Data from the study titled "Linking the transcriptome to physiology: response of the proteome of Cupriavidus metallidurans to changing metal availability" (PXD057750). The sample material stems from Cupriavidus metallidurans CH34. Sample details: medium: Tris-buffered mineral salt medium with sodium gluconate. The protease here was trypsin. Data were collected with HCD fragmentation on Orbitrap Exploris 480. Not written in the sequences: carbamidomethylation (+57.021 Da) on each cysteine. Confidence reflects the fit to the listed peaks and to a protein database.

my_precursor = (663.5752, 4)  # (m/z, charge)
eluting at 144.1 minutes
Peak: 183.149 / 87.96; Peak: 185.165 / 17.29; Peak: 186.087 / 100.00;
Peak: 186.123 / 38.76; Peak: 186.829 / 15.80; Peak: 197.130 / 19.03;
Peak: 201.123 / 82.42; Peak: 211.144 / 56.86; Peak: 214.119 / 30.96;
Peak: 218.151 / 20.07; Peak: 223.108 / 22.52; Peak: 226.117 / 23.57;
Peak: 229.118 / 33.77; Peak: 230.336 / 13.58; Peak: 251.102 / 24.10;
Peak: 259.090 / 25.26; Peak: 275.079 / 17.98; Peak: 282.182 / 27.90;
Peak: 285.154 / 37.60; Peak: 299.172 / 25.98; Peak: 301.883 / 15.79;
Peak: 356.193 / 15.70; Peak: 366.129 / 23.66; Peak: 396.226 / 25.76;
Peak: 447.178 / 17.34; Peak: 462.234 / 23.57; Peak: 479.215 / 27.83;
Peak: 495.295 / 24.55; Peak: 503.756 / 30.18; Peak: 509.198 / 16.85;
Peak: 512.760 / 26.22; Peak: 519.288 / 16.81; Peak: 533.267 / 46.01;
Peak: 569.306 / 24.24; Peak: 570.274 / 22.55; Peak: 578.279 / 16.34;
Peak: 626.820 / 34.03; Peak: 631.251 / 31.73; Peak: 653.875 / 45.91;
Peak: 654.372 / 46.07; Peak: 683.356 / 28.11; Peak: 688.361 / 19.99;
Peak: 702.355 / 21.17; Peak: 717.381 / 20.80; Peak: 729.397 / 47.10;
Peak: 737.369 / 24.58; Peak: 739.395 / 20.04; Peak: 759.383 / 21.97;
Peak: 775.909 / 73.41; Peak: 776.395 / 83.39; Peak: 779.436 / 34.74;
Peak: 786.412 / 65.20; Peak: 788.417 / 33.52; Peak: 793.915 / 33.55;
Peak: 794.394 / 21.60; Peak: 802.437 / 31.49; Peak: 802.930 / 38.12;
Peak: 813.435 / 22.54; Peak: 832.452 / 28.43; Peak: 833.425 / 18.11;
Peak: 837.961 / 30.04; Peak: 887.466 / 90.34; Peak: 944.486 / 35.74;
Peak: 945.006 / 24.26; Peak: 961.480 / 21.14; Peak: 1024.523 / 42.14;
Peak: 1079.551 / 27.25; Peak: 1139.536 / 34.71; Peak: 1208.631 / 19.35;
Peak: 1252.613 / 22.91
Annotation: 462.234: y4, 533.267: y5 +A, 729.397: y7 +PV, 786.412: y8 +G, 887.466: y9 +T, 1024.523: y10 +H, 512.760: y10++, 1139.536: y11 +D, 570.274: y11++, 1252.613: y12 +L, 626.820: y12++, 683.356: y13++ +L, 775.909: y15++ +GQ, 832.452: y16++ +L, 961.480: y18++ +EE, 631.251: b6, 223.108: y4-NH3++, 356.193: y7-H2O++, 503.756: y10-H2O++, 285.154: int(NAV), 299.172: int(LGQ)
Proposed peptide: ADVCNAVEELGQLLDHTGPVAASER, probability 99%
Molecular formula: C110H179N33O41S | Precursor mass error: +2.3 ppm | Explained intensity: 34% | Bond coverage: 13 of 24 | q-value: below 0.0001 | Precursor neutral mass: 2650.272 Da